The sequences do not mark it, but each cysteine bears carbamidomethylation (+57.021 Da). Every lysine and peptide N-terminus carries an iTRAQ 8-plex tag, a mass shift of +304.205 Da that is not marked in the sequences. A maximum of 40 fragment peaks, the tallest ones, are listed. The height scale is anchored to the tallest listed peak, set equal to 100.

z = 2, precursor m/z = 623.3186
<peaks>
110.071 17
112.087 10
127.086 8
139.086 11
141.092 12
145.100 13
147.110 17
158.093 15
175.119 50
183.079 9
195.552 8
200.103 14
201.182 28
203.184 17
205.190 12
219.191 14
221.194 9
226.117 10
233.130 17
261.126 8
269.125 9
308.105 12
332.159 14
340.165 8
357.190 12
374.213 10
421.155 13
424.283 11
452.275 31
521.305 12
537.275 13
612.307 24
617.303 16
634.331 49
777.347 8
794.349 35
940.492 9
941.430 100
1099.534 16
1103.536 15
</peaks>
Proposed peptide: FCPYAQR
Reliability: 95%
Modifications: only the fixed ones
Formula: C49[13C]7H84N15[15N]O14S
Calculated monoisotopic mass: 1244.6279 Da
Precursor error: -4.2 ppm
Bonds covered: 5 of 6
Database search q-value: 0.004
From protein: Glutathione S-transferase omega (LOC102190016, A0A452E5X4)
Location: 31-37
Species: Capra hircus
Precursor neutral mass: 1244.623 Da
Identified fragments: 112.087: Imm-R-NH3; 158.093: y1-NH3; 175.119: y1; 332.159: internal-PYA; 357.190: y3-NH3; 374.213: y3; 424.283: a1; 452.275: b1; 537.275: y4; 612.307: b2; 617.303: y5-NH3; 634.331: y5; 777.347: y6-NH3; 794.349: y6

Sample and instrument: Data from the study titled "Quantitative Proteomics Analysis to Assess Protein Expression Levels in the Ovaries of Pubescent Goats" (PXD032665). In terms of species, the sample is from Capra hircus. Conditions of this sample: strain: Anhui white goat; material: ovary; itraq mix: prepubertal and pubertal ovaries. Digestion: trypsin. MS/MS acquired on Q Exactive HF.